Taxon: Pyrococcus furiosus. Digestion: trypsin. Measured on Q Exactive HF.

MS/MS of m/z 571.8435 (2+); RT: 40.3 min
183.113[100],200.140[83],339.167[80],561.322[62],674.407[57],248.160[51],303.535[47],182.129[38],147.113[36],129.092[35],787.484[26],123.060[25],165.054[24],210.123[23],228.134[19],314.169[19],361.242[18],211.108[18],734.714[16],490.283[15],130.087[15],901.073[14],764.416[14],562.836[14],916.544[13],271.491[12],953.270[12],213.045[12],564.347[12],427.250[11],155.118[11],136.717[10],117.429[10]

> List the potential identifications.
#1 QVQLLAELTK [0.99]

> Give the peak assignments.
130.087 y1-17, 147.113 y1, 200.140 a2, 210.123 b2-18, 211.108 b2-17, 228.134 b2, 248.160 y2, 314.169 int(LAE), 339.167 b3-17, 361.242 y3, 427.250 int(LLAE), 490.283 y4, 561.322 y5, 562.836 precursor-18^2, 564.347 b5-18, 674.407 y6, 764.416 b7-18, 787.484 y7

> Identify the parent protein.
Dipeptide-binding protein (PF0357, Q8U3U8), residues 493 to 502; number of other genes with the same peptide: 1.